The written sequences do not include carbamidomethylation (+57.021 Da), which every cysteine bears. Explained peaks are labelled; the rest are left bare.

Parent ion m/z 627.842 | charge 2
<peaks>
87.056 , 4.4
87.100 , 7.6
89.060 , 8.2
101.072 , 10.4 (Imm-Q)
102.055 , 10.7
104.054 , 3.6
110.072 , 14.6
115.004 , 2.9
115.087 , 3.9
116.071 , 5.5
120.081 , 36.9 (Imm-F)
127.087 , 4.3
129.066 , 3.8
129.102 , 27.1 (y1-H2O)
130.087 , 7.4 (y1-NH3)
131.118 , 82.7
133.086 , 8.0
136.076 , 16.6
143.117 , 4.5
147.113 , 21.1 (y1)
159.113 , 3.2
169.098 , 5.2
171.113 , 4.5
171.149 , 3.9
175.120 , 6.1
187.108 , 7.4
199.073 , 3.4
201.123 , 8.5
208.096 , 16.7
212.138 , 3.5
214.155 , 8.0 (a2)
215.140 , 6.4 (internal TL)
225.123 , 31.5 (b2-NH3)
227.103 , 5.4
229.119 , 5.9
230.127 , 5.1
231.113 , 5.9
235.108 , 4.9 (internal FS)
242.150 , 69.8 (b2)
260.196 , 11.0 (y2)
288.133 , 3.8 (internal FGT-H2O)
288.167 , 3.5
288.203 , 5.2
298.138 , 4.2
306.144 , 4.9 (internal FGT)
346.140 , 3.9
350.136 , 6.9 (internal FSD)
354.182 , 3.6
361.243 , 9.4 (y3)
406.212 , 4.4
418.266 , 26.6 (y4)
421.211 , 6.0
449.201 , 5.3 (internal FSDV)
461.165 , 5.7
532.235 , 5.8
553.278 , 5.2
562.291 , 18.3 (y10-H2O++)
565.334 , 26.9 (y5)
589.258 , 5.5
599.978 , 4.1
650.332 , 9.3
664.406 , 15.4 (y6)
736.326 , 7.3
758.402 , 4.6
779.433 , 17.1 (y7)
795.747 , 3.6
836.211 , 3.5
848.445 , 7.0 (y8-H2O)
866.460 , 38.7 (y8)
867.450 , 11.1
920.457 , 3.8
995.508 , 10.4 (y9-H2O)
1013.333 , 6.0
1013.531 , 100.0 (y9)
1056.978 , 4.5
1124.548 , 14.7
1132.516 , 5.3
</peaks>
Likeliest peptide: LQFSDVFGTLK
Match confidence: 0.99
Elemental formula: C59H91N13O17; Matched intensity: 57%; Precursor neutral mass: 1253.669 Da; Order not fixed by the main ion series: L1-Q2

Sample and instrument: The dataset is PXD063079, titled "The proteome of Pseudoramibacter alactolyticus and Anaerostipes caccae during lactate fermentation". Species listed for the study: Anaerostipes caccae and Pseudoramibacter alactolyticus. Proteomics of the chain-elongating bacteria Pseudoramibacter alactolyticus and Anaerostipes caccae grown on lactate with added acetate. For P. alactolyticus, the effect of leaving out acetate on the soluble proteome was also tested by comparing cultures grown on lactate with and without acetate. The digesting enzyme was trypsin. Recorded with HCD fragmentation (instrument: Q Exactive).